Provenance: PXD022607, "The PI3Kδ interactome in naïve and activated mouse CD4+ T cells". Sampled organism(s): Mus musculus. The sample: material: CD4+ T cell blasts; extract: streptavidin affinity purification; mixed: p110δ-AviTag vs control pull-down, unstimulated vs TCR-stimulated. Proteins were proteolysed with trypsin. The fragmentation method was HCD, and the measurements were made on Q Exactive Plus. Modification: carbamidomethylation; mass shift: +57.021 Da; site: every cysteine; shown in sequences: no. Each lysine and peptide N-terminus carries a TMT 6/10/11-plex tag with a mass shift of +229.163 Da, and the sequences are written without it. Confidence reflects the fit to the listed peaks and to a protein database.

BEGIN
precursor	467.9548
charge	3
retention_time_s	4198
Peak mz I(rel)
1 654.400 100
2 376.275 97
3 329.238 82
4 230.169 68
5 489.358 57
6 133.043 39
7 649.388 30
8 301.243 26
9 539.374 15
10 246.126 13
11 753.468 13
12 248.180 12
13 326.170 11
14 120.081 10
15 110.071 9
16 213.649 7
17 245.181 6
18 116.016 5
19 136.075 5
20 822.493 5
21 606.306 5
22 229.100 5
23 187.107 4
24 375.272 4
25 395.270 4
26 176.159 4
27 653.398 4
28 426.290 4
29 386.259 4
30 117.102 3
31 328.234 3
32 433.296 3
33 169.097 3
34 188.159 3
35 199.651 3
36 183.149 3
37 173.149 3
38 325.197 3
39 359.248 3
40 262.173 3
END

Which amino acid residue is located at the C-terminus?
Lysine, written K.

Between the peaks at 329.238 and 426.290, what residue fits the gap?
For a gap of 97.052, the match is proline (P), with residue mass 97.053.

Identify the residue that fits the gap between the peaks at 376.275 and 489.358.
Difference 113.083, in line with leucine or isoleucine (L/I) (residue mass 113.084).

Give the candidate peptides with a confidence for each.
VPLDVCLK
Match probability: 0.99
Could also be: none in contention

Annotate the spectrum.
y1 at 376.275 | y2 at 489.358 | y2 2+ at 245.181 | y3 at 649.388 | y3 2+ at 325.197 | b1 at 329.238 | b2 at 426.290 | b3 at 539.374 | b4 at 654.400 | b5 at 753.468 | y1-NH3 at 359.248 | a1 at 301.243 | int. PLD at 326.170 | Imm-C(cam) at 133.043 | whole tag at 230.169

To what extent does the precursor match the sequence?
Since the calculated m/z is 467.9562, the error works out to -2.9 ppm.

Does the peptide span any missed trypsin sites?
Missed sites: 0.

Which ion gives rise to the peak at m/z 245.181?
The m/z 245.181 peak is y2 2+, meaning the last 2 residues (LK), charge 2+.

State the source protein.
Transcription initiation factor TFIID subunit 6 (Taf6, Q62311), residues 125 to 132.